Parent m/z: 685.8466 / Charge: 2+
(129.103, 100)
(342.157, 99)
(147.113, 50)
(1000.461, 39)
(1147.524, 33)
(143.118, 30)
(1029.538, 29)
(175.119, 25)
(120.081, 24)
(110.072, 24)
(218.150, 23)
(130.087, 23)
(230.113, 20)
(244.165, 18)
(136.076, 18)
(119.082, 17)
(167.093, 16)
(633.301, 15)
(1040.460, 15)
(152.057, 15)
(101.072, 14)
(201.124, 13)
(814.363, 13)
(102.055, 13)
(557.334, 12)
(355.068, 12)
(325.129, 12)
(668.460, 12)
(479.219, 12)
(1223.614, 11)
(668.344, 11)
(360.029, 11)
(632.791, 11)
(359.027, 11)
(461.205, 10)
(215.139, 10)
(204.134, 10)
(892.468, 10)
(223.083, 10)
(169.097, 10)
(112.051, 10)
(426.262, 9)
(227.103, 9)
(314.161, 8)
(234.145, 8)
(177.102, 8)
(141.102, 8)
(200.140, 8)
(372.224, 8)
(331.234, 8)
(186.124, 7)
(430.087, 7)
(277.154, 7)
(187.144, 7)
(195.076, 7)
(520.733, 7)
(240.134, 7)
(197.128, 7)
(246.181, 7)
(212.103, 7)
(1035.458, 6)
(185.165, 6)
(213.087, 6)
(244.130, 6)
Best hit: FH(cam)HTFSPEIAK (tentative); else (cam)-FHHTFSPEIAK (tentative)
Species: Mus musculus
Observed mass: 1369.679 Da
Matched peaks, taking the likeliest candidate:
102.055 immonium E
110.072 immonium H
120.081 immonium F
129.103 y1-H2O
130.087 y1-NH3
147.113 y1
200.140 y2-H2O
201.124 y2-NH3
218.150 y2
314.161 a2
331.234 y3
342.157 b2
461.205 b3-H2O
479.219 b3
520.733 b8(2+)
557.334 y5
814.363 b6
1029.538 y9
1040.460 b8
1223.614 y10

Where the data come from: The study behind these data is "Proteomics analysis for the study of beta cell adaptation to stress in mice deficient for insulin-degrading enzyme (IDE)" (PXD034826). organism=Mus musculus. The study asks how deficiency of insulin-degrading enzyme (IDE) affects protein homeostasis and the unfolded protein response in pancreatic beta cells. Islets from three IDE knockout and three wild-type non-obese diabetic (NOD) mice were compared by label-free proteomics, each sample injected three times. Experimental condition: strain: NOD; material: pancreatic islets. Digestion of the proteins employed trypsin. MS instrument: timsTOF. Charge deconvolution was applied to those fragments whose charge was readable.